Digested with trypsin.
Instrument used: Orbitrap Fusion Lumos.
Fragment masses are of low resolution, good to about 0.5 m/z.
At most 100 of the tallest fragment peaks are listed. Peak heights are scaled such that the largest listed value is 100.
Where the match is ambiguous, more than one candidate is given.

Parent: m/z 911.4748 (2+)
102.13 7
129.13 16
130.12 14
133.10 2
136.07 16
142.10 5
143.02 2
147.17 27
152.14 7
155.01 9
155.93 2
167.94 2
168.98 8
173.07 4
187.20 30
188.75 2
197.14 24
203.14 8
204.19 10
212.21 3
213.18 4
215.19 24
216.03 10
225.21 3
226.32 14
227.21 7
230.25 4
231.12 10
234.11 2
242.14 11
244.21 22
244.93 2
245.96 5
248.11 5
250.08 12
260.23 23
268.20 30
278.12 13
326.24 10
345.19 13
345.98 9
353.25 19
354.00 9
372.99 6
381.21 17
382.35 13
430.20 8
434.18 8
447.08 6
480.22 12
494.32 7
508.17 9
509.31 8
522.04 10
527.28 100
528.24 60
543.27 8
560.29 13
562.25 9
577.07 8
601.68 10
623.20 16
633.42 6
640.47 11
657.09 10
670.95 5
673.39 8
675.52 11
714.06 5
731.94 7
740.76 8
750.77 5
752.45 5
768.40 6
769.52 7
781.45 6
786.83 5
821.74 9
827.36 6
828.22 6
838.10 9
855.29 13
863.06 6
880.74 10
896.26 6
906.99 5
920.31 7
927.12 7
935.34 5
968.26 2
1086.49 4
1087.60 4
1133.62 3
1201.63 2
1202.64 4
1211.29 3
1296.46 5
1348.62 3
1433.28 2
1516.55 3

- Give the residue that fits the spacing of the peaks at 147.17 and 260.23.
  The residue mass of leucine or isoleucine (L/I) is 113.08, which matches the gap of 113.06.

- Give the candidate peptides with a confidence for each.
  1. ITENYDC(cam)GTKLPGLLK - very strong

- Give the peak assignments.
  y5 527.28
a2 187.20
y1 147.17
b2 215.19
b2-H2O 197.14
y2 260.23
y1-H2O 129.13
imm(Y) 136.07
y15²⁺ 855.29
y6 640.47
y2-H2O 242.14
b3-H2O 326.24
y11²⁺ 601.68
y4 or a4 430.20
b7 896.26
b8-H2O 935.34
y11 1201.63

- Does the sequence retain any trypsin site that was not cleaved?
  1 missed: after K10.

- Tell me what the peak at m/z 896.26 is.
  m/z 896.26 = b7; the first 7 residues (ITENYDC), charge 1+.